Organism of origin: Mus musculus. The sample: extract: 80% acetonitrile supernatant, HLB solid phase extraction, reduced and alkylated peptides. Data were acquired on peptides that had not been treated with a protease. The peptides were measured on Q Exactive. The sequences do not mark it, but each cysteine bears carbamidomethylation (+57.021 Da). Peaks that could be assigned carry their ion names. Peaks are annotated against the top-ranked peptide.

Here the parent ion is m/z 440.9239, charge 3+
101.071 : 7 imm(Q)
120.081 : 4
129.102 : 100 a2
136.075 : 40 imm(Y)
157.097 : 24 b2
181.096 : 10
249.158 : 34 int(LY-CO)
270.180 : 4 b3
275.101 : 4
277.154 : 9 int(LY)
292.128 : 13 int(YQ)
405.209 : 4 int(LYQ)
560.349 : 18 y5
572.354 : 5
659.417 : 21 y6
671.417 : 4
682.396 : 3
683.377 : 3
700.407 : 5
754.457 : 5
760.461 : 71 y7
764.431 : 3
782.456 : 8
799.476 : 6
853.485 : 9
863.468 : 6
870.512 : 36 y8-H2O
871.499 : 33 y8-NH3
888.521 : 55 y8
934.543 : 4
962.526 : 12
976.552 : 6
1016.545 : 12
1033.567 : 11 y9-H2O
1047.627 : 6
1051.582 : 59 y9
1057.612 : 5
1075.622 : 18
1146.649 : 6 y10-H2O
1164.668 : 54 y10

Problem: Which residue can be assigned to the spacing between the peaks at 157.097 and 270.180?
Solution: The spacing of 113.083 matches leucine or isoleucine (L/I), whose residue mass is 113.084.

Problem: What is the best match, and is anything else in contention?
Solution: GVLYQTVSRKVA
Confidence: 0.99